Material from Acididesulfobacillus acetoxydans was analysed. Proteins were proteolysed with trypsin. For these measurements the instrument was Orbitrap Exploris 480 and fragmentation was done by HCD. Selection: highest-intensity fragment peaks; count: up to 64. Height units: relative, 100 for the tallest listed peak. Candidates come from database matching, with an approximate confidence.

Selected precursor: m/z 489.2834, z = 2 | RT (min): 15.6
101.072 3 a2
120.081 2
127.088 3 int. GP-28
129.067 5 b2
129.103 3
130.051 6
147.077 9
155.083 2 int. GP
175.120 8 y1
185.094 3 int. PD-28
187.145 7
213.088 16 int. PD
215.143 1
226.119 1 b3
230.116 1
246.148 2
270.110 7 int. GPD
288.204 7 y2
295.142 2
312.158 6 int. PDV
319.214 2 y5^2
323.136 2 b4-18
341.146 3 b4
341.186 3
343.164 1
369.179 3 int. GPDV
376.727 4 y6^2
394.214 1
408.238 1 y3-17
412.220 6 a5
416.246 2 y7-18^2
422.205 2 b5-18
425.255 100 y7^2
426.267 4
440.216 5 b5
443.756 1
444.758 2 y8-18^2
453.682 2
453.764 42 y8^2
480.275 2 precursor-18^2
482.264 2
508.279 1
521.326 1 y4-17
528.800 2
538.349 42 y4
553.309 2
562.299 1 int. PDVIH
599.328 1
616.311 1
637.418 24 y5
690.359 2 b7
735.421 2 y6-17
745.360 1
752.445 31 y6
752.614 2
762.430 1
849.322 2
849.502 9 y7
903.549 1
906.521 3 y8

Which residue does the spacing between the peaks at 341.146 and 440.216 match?
The gap is 99.070, which matches valine (V), residue mass 99.068.

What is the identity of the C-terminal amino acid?
Arginine (R).

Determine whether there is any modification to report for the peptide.
Modifications to report: none.

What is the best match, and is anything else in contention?
1) AGPDVIHLR (confidence 99%)

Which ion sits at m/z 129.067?
For m/z 129.067, the assignment is b2: the first 2 residues (AG), charge 1+.

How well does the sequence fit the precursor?
Taking 489.2800 as the calculated m/z, the error equals +7.0 ppm.